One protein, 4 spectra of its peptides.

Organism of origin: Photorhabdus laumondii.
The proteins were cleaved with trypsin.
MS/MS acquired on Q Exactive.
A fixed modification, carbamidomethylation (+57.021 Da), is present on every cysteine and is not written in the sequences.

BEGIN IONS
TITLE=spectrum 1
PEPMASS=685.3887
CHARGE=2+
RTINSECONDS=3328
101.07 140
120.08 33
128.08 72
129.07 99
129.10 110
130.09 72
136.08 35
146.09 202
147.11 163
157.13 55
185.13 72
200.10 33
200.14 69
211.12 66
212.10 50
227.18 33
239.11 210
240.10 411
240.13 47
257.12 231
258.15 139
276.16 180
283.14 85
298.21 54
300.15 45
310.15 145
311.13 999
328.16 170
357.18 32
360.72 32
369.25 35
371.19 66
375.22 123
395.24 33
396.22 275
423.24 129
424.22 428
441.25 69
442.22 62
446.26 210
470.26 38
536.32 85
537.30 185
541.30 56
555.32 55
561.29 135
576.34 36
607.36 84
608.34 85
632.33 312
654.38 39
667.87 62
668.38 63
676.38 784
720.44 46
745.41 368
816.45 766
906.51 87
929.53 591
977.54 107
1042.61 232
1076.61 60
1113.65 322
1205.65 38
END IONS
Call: QQALLALADAVEK
ID confidence: 99%
Annotation: 101.07 (a1) | 129.10 (y1-H2O) | 130.09 (y1-NH3) | 147.11 (y1) | 157.13 (internal AL-CO) | 185.13 (internal AL) | 200.10 (internal QA) | 227.18 (internal LL) | 239.11 (b2-H2O) | 240.10 (b2-NH3) | 257.12 (b2) | 258.15 (y2-H2O) | 276.16 (y2) | 298.21 (internal ALL) | 300.15 (internal LAD) | 310.15 (b3-H2O) | 311.13 (b3-NH3) | 328.16 (b3) | 357.18 (internal ADAV) | 369.25 (internal ALLA) | 371.19 (internal ALAD) | 375.22 (y3) | 423.24 (b4-H2O) | 424.22 (b4-NH3) | 441.25 (b4) | 446.26 (y4) | 536.32 (b5-H2O) | 537.30 (b5-NH3) | 561.29 (y5) | 607.36 (b6-H2O) | 608.34 (b6-NH3) | 632.33 (y6) | 676.38 (parent-H2O^2) | 720.44 (b7-H2O) | 745.41 (y7) | 816.45 (y8) | 906.51 (b9-H2O) | 929.53 (y9) | 977.54 (b10-H2O) | 1042.61 (y10) | 1076.61 (b11-H2O) | 1113.65 (y11) | 1205.65 (b12-H2O)

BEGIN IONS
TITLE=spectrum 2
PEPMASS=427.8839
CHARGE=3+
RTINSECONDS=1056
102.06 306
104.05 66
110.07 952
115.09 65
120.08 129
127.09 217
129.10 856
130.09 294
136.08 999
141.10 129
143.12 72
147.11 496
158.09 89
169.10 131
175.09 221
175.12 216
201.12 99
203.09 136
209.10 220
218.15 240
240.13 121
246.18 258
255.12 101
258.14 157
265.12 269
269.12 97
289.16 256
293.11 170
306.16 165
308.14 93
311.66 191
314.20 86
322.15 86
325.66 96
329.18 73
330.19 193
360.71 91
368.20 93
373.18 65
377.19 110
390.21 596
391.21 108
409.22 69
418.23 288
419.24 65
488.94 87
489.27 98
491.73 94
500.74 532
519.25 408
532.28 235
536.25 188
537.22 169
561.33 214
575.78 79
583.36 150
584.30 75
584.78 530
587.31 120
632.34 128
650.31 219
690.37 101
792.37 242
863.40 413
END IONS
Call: LPAHACIETGGR
ID confidence: 99%
Annotation: 102.06 (imm. E) | 110.07 (imm. H) | 158.09 (y1-NH3) | 175.12 (y1) | 289.16 (y3) | 306.16 (internal PAH) | 325.66 (b6^2) | 373.18 (y4-NH3) | 377.19 (internal PAHA) | 390.21 (y4) | 419.24 (b4) | 491.73 (y9-H2O^2) | 500.74 (y9^2) | 519.25 (y5) | 536.25 (y10^2) | 537.22 (internal PAHAC) | 575.78 (y11-H2O^2) | 584.78 (y11^2) | 632.34 (y6) | 650.31 (b6) | 792.37 (y7) | 863.40 (y8)

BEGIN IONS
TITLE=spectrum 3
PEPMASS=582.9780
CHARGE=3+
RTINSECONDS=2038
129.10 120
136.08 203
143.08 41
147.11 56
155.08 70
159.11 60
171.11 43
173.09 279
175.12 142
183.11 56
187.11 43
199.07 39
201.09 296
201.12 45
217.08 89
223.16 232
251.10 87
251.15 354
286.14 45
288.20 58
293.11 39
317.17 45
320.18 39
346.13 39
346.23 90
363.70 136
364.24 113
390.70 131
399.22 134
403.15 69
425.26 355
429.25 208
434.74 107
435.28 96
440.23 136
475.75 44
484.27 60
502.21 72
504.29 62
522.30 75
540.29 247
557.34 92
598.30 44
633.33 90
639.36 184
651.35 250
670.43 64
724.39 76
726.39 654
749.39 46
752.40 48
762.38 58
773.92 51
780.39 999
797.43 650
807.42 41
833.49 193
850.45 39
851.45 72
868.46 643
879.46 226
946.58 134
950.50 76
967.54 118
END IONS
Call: HLIASEEVAASVDHIR
ID confidence: 99%
Annotation: 143.08 (internal AA) | 159.11 (internal SV-CO) | 171.11 (internal VA) | 175.12 (y1) | 187.11 (internal SV) | 199.07 (internal SE-H2O) | 217.08 (internal SE) | 223.16 (a2) | 251.15 (b2) | 288.20 (y2) | 317.17 (b6-H2O^2) | 320.18 (y5^2) | 346.13 (internal SEE) | 346.23 (b3-H2O) | 363.70 (y6^2) | 364.24 (b3) | 390.70 (b7^2) | 399.22 (y7^2) | 425.26 (y3) | 434.74 (y8^2) | 440.23 (b8^2) | 475.75 (b9^2) | 484.27 (y9^2) | 504.29 (b5-H2O) | 522.30 (b5) | 540.29 (y4) | 633.33 (b6-H2O) | 639.36 (y5) | 651.35 (b6) | 726.39 (y6) | 752.40 (a7) | 762.38 (b7-H2O) | 780.39 (b7) | 797.43 (y7) | 850.45 (y8-H2O) | 851.45 (a8) | 868.46 (y8) | 879.46 (b8) | 950.50 (b9) | 967.54 (y9)

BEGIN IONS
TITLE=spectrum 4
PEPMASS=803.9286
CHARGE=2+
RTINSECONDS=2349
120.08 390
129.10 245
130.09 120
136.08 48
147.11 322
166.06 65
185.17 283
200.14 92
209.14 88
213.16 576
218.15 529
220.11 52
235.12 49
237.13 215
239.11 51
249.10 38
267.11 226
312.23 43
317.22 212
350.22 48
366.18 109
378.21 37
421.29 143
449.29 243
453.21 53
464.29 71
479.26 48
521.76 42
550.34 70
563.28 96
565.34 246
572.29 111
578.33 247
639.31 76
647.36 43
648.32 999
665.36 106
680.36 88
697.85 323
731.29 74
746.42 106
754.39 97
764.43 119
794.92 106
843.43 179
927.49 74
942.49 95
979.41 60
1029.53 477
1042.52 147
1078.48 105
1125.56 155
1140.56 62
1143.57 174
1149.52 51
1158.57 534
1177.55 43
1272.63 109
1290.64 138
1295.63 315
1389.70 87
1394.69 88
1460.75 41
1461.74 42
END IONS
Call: VLVHESVYDTFVAK
ID confidence: 99%
Annotation: 120.08 (imm. F) | 129.10 (y1-H2O) | 130.09 (y1-NH3) | 136.08 (imm. Y) | 147.11 (y1) | 185.17 (a2) | 200.14 (y2-H2O) | 209.14 (internal VH-CO) | 213.16 (b2) | 218.15 (y2) | 237.13 (internal VH) | 239.11 (internal HE-CO) | 249.10 (internal HE-H2O) | 267.11 (internal HE) | 312.23 (b3) | 317.22 (y3) | 350.22 (internal LVH) | 366.18 (internal VHE) | 421.29 (a4) | 449.29 (b4) | 453.21 (internal VHES) | 464.29 (y4) | 479.26 (internal LVHE) | 521.76 (b9^2) | 550.34 (a5) | 563.28 (b10-H2O^2) | 565.34 (y5) | 572.29 (b10^2) | 578.33 (b5) | 639.31 (y11-H2O^2) | 647.36 (b6-H2O) | 648.32 (y11^2) | 665.36 (b6) | 680.36 (y6) | 697.85 (y12^2) | 746.42 (b7-H2O) | 754.39 (y13^2) | 764.43 (b7) | 794.92 (parent-H2O^2) | 843.43 (y7) | 927.49 (b8) | 942.49 (y8) | 1029.53 (y9) | 1042.52 (b9) | 1125.56 (b10-H2O) | 1140.56 (y10-H2O) | 1143.57 (b10) | 1158.57 (y10) | 1272.63 (b11-H2O) | 1290.64 (b11) | 1295.63 (y11) | 1389.70 (b12) | 1394.69 (y12) | 1460.75 (b13) | 1461.74 (b13 M+1)

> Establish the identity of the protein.
Salicylaldehyde dehydrogenase (GPY51_03970, A0A6L9JIT4).

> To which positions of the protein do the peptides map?
QQALLALADAVEK (68-80), HLIASEEVAASVDHIR (98-113), VLVHESVYDTFVAK (289-302), LPAHACIETGGR (341-352).

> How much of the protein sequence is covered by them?
Out of 476 residues, 55; that is 12%.